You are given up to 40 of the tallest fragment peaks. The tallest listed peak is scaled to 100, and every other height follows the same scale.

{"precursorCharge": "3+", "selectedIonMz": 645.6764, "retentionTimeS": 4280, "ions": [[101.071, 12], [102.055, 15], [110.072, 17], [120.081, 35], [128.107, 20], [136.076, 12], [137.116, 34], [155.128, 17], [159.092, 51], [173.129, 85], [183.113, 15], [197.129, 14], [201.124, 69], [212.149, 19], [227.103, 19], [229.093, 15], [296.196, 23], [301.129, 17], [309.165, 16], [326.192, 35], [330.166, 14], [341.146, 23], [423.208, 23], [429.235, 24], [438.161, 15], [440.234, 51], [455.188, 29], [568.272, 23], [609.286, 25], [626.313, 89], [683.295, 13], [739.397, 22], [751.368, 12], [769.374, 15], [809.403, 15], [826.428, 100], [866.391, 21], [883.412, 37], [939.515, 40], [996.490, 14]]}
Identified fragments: 102.055: imm E, 137.116: y1-H2O, 155.128: y1, 159.092: imm W, 173.129: a2, 183.113: b2-H2O, 201.124: b2, 212.149: y2, 227.103: int. PE, 229.093: int. NN, 296.196: b3-H2O, 301.129: int. WN, 309.165: y3-NH3, 326.192: y3, 330.166: int. TID, 341.146: int. PEN, 423.208: y4-NH3, 429.235: b4, 440.234: y4, 455.188: int. PENN, 568.272: int. PENNL, 609.286: y5-NH3, 626.313: y5, 739.397: y6, 751.368: b7-H2O, 769.374: b7, 809.403: y7-NH3, 826.428: y7, 866.391: b8-NH3, 883.412: b8, 939.515: y8
Leading candidate: VTIDPENNLISIWNNGK(+8) [0.99]
Formula: C79[13C]6H135N21[15N]2O28
Error: +4.4 ppm
Explained intensity: 87%
Backbone bonds with an ion: 12 of 16
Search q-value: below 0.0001
Source protein: DNA topoisomerase 2-alpha (TOP2A, P11388)
Position in protein: 107-123
Organism: Homo sapiens
Observed mass: 1934.007 Da
Residues whose order the peaks leave open: V1-T2, I3-D4, P5-N7

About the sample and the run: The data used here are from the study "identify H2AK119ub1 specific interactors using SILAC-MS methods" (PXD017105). The sample originates from Homo sapiens. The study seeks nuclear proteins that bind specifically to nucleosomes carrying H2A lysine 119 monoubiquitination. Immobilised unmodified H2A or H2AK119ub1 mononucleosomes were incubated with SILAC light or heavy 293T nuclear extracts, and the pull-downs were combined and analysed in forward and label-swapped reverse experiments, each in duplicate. Recorded for this sample: strain: HEK293T; material: nuclear extract pull-down; extract: mononucleosome pull-down, in-gel digest; bait: H2AK119ub1 mononucleosome and unmodified H2A mononucleosome mixed. Digest: trypsin. Which instrument and fragmentation? Q Exactive and HCD.